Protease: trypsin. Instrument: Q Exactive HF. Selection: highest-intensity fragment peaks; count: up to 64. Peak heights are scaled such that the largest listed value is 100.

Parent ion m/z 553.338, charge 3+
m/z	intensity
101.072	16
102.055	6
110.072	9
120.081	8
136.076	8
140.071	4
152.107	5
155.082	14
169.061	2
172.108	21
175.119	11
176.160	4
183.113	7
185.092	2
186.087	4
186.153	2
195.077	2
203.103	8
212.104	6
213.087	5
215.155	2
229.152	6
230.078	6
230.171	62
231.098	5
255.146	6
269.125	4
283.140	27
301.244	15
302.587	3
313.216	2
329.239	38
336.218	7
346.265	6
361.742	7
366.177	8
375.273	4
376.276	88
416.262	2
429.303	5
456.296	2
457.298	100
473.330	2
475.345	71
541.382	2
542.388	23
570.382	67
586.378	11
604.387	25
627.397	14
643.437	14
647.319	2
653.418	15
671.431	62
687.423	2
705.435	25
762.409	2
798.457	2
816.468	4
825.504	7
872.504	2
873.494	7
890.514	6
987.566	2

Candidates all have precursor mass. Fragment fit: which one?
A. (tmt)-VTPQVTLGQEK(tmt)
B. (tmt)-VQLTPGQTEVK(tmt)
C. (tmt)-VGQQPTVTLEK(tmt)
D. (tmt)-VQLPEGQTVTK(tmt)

Candidate B: (tmt)-VQLTPGQTEVK(tmt). Tally of matched b and y ions: 2 for A, 11 for B, 2 for C and 4 for D.

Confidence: 99%
Assignments:
immonium Q: 101.07
immonium E: 102.06
internal-PG: 155.08
internal-GQ: 186.09
internal-TE-28: 203.10
internal-TE-18: 213.09
cleaved tag: 230.17
internal-TE: 231.10
internal-PGQ: 283.14
a1: 301.24
b1: 329.24
y1: 376.28
a2: 429.30
b2: 457.30
y2: 475.35
a3: 542.39
b3: 570.38
y3-18: 586.38
y3: 604.39
a4: 643.44
b4-18: 653.42
b4: 671.43
y4-18: 687.42
y4: 705.44
y5-17: 816.47
b6: 825.50
y6-18: 872.50
y6-17: 873.49
y6: 890.51
y7: 987.57